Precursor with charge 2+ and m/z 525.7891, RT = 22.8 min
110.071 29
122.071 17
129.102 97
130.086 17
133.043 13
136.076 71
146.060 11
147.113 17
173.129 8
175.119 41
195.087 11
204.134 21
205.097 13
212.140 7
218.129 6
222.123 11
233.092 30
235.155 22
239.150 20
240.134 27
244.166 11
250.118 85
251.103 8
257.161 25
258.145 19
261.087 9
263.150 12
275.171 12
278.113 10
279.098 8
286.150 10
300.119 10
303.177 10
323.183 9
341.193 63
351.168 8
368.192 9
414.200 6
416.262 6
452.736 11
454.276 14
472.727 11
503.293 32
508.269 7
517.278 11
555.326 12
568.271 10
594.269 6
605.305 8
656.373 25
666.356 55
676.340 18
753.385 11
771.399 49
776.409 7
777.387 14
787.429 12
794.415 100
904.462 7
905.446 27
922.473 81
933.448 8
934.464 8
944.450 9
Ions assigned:
175.119 → y1 +R
303.177 → y2 +Q
416.262 → y3 +I
503.293 → y4 +S
666.356 → y5 +Y
794.415 → y6 +Q
922.473 → y7 +Q
257.161 → b2 +KQ
286.150 → y2-NH3
776.409 → y6-H2O
777.387 → y6-NH3
904.462 → y7-H2O
905.446 → y7-NH3
452.736 → y7-H2O(2+)
239.150 → b2-H2O
240.134 → b2-NH3
368.192 → b3-NH3
517.278 → parent-NH3(2+)
233.092 → int. YS-H2O
251.103 → int. YS
136.076 → immonium Y
Top candidate: KQQYSIQR (confidence 0.99)
Mods: none; Molecular formula: C45H75N15O14; Monoisotopic mass: 1049.5618 Da; Precursor mass error: +1.8 ppm; Backbone bonds with an ion: 7 of 7; Source protein: Ubiquitin-protein ligase E3C (UBE3C, Q15386); Location: 63-70; Protein's organism: Homo sapiens

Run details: organism=Homo sapiens. Sample details: clinical group: histologically normal; time: adult; material: ovary; extract: SDS-PAGE gel protein fractionation; method: gel fractionation, LTQ Orbitrap Elite; fraction: 08. The digest was prepared with trypsin. Spectra were acquired by HCD fragmentation.